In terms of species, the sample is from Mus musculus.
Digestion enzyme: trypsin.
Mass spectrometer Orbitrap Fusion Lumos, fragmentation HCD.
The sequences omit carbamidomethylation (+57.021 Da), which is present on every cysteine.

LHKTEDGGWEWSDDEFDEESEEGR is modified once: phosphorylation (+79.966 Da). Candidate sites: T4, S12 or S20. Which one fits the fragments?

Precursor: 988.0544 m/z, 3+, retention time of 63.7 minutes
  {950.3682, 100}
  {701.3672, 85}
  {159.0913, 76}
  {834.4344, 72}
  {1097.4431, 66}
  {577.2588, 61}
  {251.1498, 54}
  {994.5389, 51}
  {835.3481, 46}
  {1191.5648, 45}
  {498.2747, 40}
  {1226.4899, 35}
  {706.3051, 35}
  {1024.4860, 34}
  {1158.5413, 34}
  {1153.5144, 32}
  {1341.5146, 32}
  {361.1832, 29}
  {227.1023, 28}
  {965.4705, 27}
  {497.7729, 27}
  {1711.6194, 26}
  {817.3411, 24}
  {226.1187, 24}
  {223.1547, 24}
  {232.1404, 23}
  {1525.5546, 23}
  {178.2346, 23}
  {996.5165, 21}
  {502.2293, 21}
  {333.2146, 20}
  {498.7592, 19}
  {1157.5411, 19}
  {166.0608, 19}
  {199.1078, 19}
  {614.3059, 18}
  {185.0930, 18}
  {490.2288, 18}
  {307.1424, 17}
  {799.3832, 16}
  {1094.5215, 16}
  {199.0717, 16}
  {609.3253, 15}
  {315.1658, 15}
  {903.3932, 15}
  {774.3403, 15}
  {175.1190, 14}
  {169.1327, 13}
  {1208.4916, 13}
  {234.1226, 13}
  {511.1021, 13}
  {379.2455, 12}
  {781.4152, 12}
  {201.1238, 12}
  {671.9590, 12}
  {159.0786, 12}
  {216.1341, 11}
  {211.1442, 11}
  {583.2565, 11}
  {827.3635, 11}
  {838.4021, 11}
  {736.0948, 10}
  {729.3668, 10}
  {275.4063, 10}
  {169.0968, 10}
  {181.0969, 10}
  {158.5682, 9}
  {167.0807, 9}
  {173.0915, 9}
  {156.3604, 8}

S12, not T4, is consistent with b5 at 609.3253, b9 at 1024.4860 and b10 at 1153.5144. Putting the modification on S12 matches y7 at 835.3481, y8 at 950.3682 and y9 at 1097.4431; putting it on S20 does not. S12 bears the modification, and the peptide is LHKTEDGGWEWS[Phospho]DDEFDEESEEGR.

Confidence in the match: 99%
Peak assignments:
175.12,y1
232.14,y2
361.18,y3
181.10,y3^2+
490.23,y4
577.26,y5
706.31,y6
835.35,y7
950.37,y8
1097.44,y9
1226.49,y10
1341.51,y11
251.15,b2
379.25,b3
609.33,b5
838.40,b8
1024.49,b9
1153.51,b10
817.34,y7-H2O
1208.49,y10-H2O
1525.55,y13-H3PO4
1711.62,y14-H3PO4
223.15,a2
159.09,immonium W